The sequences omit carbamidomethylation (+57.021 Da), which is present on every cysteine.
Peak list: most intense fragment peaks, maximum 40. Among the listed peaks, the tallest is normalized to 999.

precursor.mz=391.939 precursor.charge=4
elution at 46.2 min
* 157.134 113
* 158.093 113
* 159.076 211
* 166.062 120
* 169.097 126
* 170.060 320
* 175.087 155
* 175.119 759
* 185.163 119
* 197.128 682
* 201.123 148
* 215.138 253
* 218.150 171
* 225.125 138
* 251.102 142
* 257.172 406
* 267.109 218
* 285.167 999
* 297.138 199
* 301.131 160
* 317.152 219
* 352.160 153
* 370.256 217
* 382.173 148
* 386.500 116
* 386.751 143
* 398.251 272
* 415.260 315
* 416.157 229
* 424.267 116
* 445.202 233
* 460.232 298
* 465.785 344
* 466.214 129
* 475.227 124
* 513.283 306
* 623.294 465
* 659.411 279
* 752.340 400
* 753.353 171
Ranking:
#1 RAGLDYHEYAT(-18.01)MR (85%)
#2 something unlisted (15%)
Modified residues: dehydration on T11
Formula: C68H101N21O20S
Matched intensity: 52%
Backbone bonds with an ion: 8 of 12
Taxon: Cupriavidus metallidurans
What each peak is: 175.119 is y1, 460.232 is y4, 623.294 is y5, 752.340 is y6, 445.202 is y7++, 297.138 is y7+++, 285.167 is b3, 398.251 is b4, 513.283 is b5, 158.093 is y1-NH3, 257.172 is a3, 370.256 is a4, 267.109 is int HE, 301.131 is int YH, 416.157 is int DYH

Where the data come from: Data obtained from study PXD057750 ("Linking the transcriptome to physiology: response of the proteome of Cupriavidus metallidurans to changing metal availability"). This sample is of Cupriavidus metallidurans CH34 origin. Recorded for this sample: medium: Tris-buffered mineral salt medium with sodium gluconate. The protease here was trypsin. Acquisition details: instrument Orbitrap Exploris 480, fragmentation HCD.